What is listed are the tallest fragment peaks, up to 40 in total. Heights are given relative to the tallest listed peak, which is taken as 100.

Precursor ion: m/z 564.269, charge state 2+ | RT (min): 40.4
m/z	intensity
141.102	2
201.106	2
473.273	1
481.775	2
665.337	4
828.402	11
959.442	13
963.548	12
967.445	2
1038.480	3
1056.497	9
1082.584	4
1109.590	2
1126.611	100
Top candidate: APMYYRGAQA
Estimated probability: 98%
Could also be: nothing close
Chemical formula: C50H74N14O14S
Monoisotopic mass: 1126.5230 Da
Matched intensity: 25%
Order not fixed by the main ion series: Y5-Q9
Matched peaks: 665.34 y6 | 828.40 y7 | 959.44 y8 | 1056.50 y9 | 1038.48 b9 | 141.10 a2

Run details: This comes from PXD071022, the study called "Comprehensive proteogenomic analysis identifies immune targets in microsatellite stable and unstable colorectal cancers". Sample: Homo sapiens. Recorded for this sample: material: primary tumor tissue (large intestine); clinical group: mucinous adenocarcinoma; extract: HLA class I peptides (W6/32 immunoprecipitation). Digestion: none; peptides measured without protease treatment. Source instrument: Orbitrap Ascend.